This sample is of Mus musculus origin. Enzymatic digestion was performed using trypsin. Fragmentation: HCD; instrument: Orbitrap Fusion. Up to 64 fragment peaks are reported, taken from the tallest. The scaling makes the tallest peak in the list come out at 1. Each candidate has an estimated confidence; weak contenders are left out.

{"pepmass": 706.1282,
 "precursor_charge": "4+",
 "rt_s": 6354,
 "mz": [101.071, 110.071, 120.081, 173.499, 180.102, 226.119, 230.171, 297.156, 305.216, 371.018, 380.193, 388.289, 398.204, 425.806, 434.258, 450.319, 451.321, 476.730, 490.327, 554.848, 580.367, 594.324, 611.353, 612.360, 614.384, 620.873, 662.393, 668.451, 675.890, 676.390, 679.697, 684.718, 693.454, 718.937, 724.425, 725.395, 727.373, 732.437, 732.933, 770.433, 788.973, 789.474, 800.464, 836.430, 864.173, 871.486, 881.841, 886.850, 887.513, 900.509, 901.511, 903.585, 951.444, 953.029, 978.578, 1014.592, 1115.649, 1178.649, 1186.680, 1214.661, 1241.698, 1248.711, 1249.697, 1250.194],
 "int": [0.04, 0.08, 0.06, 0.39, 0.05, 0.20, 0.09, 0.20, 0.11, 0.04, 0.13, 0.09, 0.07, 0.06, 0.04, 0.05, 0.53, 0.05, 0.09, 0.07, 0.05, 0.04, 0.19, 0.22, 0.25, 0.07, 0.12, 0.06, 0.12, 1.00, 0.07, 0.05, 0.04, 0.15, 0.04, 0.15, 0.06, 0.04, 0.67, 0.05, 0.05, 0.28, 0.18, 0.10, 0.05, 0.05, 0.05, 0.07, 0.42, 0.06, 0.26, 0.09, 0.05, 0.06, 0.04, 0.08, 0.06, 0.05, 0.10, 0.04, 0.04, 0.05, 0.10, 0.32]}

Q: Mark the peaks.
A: 101.07 immonium Q | 305.22 intact tag | 425.81 b2²⁺ | 451.32 y1 | 490.33 b3²⁺ | 554.85 b4²⁺ | 594.32 y2-NH3 | 611.35 y2 | 612.36 b5²⁺ | 676.39 b6²⁺ | 724.43 b7-NH3²⁺ | 725.40 y3 | 732.93 b7²⁺ | 789.47 b8²⁺ | 836.43 y4-NH3

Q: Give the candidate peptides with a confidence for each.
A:
- [TMTpro]-K[TMTpro]LEEDQIIM[Oxidation]EDQNC[Carbamidomethyl]K[TMTpro] - 0.99